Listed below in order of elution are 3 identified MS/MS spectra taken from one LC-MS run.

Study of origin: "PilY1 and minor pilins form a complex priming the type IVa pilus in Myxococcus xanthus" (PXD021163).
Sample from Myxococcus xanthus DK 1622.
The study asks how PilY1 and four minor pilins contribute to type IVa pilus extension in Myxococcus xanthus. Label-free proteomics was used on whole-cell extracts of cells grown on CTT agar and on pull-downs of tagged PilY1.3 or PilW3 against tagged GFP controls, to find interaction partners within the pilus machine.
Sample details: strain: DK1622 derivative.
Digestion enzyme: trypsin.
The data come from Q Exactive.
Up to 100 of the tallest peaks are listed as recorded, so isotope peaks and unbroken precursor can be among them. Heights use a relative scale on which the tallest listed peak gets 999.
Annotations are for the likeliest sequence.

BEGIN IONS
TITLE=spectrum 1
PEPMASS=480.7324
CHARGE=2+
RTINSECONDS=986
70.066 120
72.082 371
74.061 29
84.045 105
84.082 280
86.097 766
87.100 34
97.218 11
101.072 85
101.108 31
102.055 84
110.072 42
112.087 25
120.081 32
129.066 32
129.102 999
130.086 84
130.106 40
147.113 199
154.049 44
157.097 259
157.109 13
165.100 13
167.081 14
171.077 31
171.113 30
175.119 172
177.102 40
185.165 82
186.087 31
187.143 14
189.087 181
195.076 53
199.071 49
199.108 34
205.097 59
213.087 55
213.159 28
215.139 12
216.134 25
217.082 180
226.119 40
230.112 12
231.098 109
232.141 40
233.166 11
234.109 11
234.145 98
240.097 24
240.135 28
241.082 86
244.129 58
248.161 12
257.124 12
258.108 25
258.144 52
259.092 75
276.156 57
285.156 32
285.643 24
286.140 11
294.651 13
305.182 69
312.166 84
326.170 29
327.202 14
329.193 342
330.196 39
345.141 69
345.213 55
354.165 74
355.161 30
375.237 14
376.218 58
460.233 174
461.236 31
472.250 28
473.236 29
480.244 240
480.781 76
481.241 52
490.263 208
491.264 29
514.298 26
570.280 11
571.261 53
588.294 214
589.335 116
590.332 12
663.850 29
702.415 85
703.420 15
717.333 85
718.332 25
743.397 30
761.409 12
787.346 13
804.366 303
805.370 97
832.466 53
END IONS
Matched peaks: 70.066 (imm. P) | 72.082 (imm. V) | 84.045 (imm. E-H2O) | 101.072 (imm. Q) | 102.055 (imm. E) | 112.087 (imm. R-NH3) | 129.102 (a2) | 130.106 (a2 M+1) | 157.097 (b2) | 157.109 (y1-H2O) | 175.119 (y1) | 189.087 (int(SE-CO)) | 199.071 (int(SE-H2O)) | 216.134 (a3) | 217.082 (int(SE)) | 226.119 (b3-H2O) | 230.112 (int(EQ-CO)) | 232.141 (y2) | 240.097 (int(EQ-H2O)) | 244.129 (b3) | 258.108 (int(EQ)) | 286.140 (y5-NH3²⁺) | 294.651 (y5²⁺) | 312.166 (y3-NH3) | 329.193 (y3) | 330.196 (y3 M+1) | 345.141 (int(SEQ)) | 355.161 (b4-H2O) | 460.233 (y4) | 461.236 (y4 M+1) | 571.261 (y5-NH3) | 588.294 (y5) | 717.333 (y6) | 718.332 (y6 M+1) | 787.346 (y7-NH3) | 804.366 (y7) | 805.370 (y7 M+1)
Call: GVSEQMPGR
How sure: very strong

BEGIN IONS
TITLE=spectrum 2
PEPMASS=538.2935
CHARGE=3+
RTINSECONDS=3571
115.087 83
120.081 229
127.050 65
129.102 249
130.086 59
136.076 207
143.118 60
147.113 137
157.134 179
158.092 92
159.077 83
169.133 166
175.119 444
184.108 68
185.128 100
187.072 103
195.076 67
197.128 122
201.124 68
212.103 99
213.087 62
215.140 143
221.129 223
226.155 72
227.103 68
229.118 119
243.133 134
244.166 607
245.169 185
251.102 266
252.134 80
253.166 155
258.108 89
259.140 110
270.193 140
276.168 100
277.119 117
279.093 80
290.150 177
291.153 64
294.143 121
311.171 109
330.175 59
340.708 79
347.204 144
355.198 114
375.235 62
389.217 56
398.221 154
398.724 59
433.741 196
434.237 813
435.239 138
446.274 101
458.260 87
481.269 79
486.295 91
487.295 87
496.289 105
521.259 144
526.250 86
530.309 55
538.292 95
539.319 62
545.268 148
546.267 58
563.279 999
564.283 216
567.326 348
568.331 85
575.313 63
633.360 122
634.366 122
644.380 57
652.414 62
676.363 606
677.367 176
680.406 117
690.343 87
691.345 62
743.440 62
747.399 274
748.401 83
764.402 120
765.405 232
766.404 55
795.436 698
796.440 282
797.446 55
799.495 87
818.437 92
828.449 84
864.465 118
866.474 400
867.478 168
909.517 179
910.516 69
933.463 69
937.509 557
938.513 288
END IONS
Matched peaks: 157.134 (int(AL-CO)) | 158.092 (y1-NH3) | 159.077 (int(SA)) | 175.119 (y1) | 185.128 (int(AL)) | 187.072 (int(DA)) | 201.124 (int(LD-CO)) | 215.140 (int(LE-CO)) | 227.103 (int(PE)) | 229.118 (int(LD)) | 243.133 (int(LE)) | 253.166 (b2-NH3) | 258.108 (int(DAA)) | 259.140 (y2-NH3) | 270.193 (b2) | 276.168 (y2) | 330.175 (y3-NH3) | 340.708 (b6²⁺) | 347.204 (y3) | 389.217 (b7-H2O²⁺) | 398.221 (b7²⁺) | 398.724 (b7²⁺ M+1) | 433.741 (b8²⁺) | 434.237 (y4) | 435.239 (y4 M+1) | 496.289 (b4) | 526.250 (int(PEALD)) | 538.292 (precursor³⁺) | 545.268 (y5-H2O) | 546.267 (y5-H2O M+1) | 563.279 (y5) | 564.283 (y5 M+1) | 567.326 (b5) | 568.331 (b5 M+1) | 652.414 (a6) | 676.363 (y6) | 677.367 (y6 M+1) | 680.406 (b6) | 747.399 (y7) | 748.401 (y7 M+1) | 795.436 (b7) | 796.440 (b7 M+1) | 797.446 (b7 M+2) | 818.437 (y8) | 866.474 (b8) | 867.478 (b8 M+1) | 909.517 (a9) | 910.516 (a9 M+1) | 933.463 (y9) | 937.509 (b9) | 938.513 (b9 M+1)
Call: LRPEALDAALESATR
How sure: very strong
Likely interfering peptide: NPVMFLEPK, charge 2, m/z 537.79; its peaks: 147.113 (y1) | 212.103 (b2) | 244.166 (y2) | 311.171 (b3) | 486.295 (y4) | 633.360 (y5) | 764.402 (y6)

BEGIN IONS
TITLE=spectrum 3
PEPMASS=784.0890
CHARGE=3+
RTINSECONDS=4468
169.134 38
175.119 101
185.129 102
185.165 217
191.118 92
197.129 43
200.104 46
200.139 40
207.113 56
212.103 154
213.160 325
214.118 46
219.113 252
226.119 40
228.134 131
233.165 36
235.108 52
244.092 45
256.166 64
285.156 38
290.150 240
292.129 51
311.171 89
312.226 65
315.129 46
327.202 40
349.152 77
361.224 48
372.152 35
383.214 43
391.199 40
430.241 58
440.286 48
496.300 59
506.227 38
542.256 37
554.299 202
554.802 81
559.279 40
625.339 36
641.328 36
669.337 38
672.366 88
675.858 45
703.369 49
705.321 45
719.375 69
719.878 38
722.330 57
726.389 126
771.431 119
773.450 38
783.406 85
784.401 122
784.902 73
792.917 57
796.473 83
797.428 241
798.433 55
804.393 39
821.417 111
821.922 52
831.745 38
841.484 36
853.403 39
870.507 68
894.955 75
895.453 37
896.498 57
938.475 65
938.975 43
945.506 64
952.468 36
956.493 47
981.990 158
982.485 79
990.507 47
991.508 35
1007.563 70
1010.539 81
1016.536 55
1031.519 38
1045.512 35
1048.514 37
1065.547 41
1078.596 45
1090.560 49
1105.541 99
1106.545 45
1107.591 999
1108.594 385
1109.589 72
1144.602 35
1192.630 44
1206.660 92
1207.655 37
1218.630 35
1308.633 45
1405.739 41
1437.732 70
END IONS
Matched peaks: 169.134 (int(VP-CO)) | 175.119 (y1) | 185.165 (a2) | 197.129 (int(VP)) | 200.104 (int(AQ)) | 200.139 (int(VQ-CO)) | 212.103 (int(PN)) | 213.160 (b2) | 214.118 (int(NV)) | 228.134 (int(VQ)) | 244.092 (int(GDA)) | 285.156 (int(NVA)) | 292.129 (int(QY)) | 311.171 (int(VPN)) | 312.226 (b3) | 315.129 (int(DAQ)) | 349.152 (int(QYG)) | 372.152 (int(GDAQ)) | 383.214 (y3) | 391.199 (int(VQY)) | 440.286 (b4) | 496.300 (y4) | 554.299 (y10²⁺) | 554.802 (y10²⁺ M+1) | 625.339 (y5) | 726.389 (y6) | 773.450 (b7) | 797.428 (y7) | 798.433 (y7 M+1) | 896.498 (y8) | 945.506 (b9) | 1010.539 (y9) | 1016.536 (b10) | 1090.560 (y10-NH3) | 1107.591 (y10) | 1108.594 (y10 M+1) | 1109.589 (y10 M+2) | 1144.602 (b11) | 1206.660 (y11) | 1207.655 (y11 M+1) | 1405.739 (y13) | 1437.732 (b14-NH3)
Call: VLVQYGLGDAQVPNVATELHAR
How sure: very strong